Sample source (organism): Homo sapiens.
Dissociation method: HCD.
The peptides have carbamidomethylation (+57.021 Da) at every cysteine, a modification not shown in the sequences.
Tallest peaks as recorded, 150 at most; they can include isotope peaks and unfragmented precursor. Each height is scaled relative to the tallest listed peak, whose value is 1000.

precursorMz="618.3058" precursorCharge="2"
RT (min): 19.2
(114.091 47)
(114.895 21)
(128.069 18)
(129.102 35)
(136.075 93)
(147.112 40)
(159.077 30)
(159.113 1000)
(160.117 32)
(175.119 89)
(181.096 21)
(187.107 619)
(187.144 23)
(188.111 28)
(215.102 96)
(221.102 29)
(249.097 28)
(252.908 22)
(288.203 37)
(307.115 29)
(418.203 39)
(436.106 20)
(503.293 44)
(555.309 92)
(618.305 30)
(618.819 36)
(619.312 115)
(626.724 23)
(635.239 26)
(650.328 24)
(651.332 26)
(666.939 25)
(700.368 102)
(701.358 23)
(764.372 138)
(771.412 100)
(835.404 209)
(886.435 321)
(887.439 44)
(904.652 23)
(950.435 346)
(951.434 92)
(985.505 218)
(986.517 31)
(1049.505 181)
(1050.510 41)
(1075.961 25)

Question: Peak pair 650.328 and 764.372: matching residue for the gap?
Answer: A gap of 114.044 fits asparagine (N), residue mass 114.043.

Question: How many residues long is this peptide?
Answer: The peptide is 11 residues long.

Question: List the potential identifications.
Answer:
1. SVVDANM[Oxidation]NTLR, 0.99

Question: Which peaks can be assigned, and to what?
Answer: 159.11 (a2), 160.12 (a2 isotope), 175.12 (y1), 187.11 (b2), 188.11 (b2 isotope), 215.10 (int(VD)), 288.20 (y2), 418.20 (y7++), 503.29 (y4), 618.31 (p++), 650.33 (y5), 700.37 (y6-CH4SO), 764.37 (y6), 771.41 (y7-CH4SO), 835.40 (y7), 886.44 (y8-CH4SO), 887.44 (y8-CH4SO isotope), 950.44 (y8), 951.43 (y8 isotope), 985.51 (y9-CH4SO), 986.52 (y9-CH4SO isotope), 1049.51 (y9), 1050.51 (y9 isotope)